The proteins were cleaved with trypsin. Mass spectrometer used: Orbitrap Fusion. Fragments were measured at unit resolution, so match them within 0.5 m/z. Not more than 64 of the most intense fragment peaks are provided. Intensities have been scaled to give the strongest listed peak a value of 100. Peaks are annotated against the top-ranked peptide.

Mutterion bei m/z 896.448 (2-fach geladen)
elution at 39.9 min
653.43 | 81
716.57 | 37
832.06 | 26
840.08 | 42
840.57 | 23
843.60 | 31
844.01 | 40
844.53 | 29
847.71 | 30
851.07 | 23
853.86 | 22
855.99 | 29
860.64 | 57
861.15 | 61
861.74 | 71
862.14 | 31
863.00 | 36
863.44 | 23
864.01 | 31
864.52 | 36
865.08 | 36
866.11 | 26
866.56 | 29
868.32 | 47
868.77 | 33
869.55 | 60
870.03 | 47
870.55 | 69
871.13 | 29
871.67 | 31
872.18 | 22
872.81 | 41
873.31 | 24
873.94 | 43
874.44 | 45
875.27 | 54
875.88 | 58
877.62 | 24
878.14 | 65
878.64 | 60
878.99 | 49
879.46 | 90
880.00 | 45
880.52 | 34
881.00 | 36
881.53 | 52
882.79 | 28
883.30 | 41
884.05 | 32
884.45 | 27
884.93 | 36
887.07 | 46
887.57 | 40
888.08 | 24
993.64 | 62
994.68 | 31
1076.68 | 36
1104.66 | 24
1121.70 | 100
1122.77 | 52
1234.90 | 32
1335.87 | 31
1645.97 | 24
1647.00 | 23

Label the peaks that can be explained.
716.57 y(6)
879.46 y(7)
993.64 y(8)
1121.70 y(9)
1234.90 y(10)
1335.87 y(11)
840.08 y(15)++
1076.68 b(10)
1645.97 b(15)
1104.66 y(9)-NH3
653.43 b(7)-H2O
887.57 parent-H2O++
994.68 y(8) 13C
1122.77 y(9) 13C
1647.00 b(15) 13C

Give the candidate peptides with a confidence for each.
(+42.01)-ASQGATLQNYNNELVK, 99%

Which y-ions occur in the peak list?
y6, y7, y8, y9, y10, y11 and y15.